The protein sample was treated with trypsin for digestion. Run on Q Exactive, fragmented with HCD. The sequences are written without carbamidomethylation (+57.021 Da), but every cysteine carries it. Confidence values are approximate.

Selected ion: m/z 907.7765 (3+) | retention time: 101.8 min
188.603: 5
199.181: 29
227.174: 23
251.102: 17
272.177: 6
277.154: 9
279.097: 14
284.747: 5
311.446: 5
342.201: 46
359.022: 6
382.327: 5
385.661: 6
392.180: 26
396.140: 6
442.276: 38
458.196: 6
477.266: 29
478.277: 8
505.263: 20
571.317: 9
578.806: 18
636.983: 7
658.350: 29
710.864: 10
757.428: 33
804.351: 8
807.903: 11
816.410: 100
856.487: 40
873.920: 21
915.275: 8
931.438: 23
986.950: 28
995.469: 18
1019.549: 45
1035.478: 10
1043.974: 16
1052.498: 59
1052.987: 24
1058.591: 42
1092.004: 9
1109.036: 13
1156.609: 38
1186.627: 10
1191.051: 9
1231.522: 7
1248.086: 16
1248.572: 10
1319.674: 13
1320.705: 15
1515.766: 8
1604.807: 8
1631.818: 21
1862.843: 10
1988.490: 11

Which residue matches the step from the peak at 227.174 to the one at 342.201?
Observed 115.027, residue mass 115.027, matched to aspartate (D).

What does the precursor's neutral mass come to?
2720.308 Da, i.e. (m/z − 1.00728) × 3.

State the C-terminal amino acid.
R, that is, arginine.

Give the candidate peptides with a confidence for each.
- LLDYLNQDDPNTYHYVVSEPLGR [very strong]

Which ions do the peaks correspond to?
199.18 a2, 227.17 b2, 251.10 internal-DY-CO, 277.15 y5-H2O++, 279.10 internal-DY, 342.20 b3, 392.18 internal-LDY, 442.28 y4, 477.27 a4, 505.26 b4, 571.32 y5, 578.81 y10++, 658.35 y6, 710.86 y12++, 757.43 y7, 807.90 y14-NH3++, 816.41 y14++, 856.49 y8, 873.92 y15++, 931.44 y16++, 986.95 y17-NH3++, 995.47 y17++, 1019.55 y9, 1043.97 y18-NH3++, 1052.50 y18++, 1109.04 y19++, 1156.61 y10, 1248.09 y21++, 1319.67 y11, 1631.82 y14

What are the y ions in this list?
y4, y5, y6, y7, y8, y9, y10, y11, y12, y14, y15, y16, y17, y18, y19 and y21.